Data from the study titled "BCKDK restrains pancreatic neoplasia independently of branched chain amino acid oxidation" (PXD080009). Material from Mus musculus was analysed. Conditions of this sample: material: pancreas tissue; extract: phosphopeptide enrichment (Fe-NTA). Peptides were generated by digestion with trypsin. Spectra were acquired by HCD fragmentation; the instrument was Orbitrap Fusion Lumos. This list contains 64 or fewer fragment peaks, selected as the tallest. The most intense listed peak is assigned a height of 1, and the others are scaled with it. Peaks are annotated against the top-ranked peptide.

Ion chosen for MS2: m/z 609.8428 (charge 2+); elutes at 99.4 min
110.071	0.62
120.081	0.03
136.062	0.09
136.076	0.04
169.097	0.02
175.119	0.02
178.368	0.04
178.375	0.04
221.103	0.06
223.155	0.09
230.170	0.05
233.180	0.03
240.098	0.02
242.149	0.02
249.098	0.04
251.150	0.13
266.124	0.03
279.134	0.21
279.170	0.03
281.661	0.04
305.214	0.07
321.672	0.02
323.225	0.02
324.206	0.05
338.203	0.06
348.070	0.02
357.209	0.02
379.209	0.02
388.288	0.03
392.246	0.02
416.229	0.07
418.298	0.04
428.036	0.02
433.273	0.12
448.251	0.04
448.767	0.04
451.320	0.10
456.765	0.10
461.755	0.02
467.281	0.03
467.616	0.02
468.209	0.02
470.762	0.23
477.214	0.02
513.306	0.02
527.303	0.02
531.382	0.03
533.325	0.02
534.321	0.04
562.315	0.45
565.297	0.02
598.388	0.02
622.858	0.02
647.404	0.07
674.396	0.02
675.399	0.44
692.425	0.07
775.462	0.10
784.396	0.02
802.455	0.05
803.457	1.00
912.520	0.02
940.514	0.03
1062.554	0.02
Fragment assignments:
279.170  y2
416.229  y3
433.273  b1
562.315  b2
675.399  b3
803.457  b4
940.514  b5
470.762  b5++
527.303  b6++
461.755  b5-H2O++
534.321  a2
647.404  a3
775.462  a4
912.520  a5
223.155  int HL-CO
242.149  int IQ
251.150  int HL
266.124  int QH
379.209  int IQH
110.071  imm. H
120.081  imm. F
305.214  tag ion
ID: [TMTpro]-QEIQHLF
Reliability: 95%
Modifications: a TMTpro tag on the N-terminus; Calculated monoisotopic mass: 1217.6729 Da; Intensity explained: 69%; Cleavages seen: 6 of 6; Protein match: Dolichyl-diphosphooligosaccharide--protein glycosyltransferase subunit 2 (Rpn2, Q9DBG6); Position in protein: 524-530; Precursor neutral mass: 1217.671 Da; Stretches of unproven order: none